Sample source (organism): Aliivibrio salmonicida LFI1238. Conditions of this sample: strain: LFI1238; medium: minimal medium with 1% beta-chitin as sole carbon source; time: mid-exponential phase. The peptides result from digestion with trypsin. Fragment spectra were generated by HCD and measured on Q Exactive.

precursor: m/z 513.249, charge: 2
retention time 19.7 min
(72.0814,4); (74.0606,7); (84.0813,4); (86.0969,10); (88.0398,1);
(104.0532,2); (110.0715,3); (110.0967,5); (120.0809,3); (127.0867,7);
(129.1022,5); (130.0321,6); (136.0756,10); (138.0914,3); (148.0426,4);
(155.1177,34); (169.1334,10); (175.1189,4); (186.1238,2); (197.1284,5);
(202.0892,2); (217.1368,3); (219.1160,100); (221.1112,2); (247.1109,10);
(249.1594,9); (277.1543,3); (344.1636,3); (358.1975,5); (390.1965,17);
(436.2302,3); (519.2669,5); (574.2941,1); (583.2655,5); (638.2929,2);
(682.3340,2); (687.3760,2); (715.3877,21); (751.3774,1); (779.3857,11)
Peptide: M(ox)VPVM(ox)FNR (0.99)
Formula: C44H72N12O12S2
Monoisotopic mass: 1024.4834 Da
Backbone bonds with an ion: 5 of 7
Observed mass: 1024.483 Da
Order not shown by the fragments: M1-V2, F6-N7
Identified fragments:
72.08: immonium V
104.05: immonium M
120.08: immonium F
169.13: internal VP-CO
175.12: y1
197.13: internal VP
219.12: a2
247.11: b2
344.16: b3
358.20: y6-CH4SO++
390.20: y6++
436.23: y3
519.27: y4-CH4SO
583.27: y4
682.33: y5
715.39: y6-CH4SO
779.39: y6